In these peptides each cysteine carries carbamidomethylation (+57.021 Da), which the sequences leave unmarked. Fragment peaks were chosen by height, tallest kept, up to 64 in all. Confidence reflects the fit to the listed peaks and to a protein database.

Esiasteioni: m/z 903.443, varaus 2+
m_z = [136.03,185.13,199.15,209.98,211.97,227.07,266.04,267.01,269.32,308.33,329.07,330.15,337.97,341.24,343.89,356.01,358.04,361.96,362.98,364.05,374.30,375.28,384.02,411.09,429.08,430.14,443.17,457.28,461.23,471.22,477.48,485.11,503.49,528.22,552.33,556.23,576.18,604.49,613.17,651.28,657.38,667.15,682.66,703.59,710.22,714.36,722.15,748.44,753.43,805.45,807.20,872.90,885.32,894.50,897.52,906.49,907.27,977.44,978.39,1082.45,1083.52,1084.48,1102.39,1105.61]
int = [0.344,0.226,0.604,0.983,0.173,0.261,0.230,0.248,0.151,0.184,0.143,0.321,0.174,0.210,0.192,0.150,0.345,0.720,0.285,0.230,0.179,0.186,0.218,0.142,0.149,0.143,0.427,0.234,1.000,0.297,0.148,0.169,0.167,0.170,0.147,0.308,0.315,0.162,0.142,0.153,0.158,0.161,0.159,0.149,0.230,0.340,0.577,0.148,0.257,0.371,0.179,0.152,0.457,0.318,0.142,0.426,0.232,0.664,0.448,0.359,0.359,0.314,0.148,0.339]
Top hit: LIEDETQATTNNTVEK [99%]
PTMs: none
Molecular formula: C74H124N20O32
Calculated mass: 1804.8691 Da
Intensity explained: 22%
Bond coverage: 8 of 15
Organism: Saccharomyces cerevisiae
Order not fixed by the main ion series: E3-D4, E5-T6, N11-T13, V14-K16
Peak annotations: a2 (199.15), b2 (227.07), y3 (375.28), b4 (471.22), y7 (805.45), precursor-H2O++ (894.50), y8 (906.49), y9 (977.44), y9 isotope (978.39), b10 (1102.39), y10 (1105.61)

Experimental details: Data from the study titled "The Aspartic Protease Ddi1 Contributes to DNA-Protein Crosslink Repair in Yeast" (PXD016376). organism=Saccharomyces cerevisiae. Sample conditions: material: chromatin fraction. Enzyme used for proteolysis: trypsin. MS instrument: Orbitrap Fusion | fragmentation: HCD. Fragment tolerance: 0.5 m/z.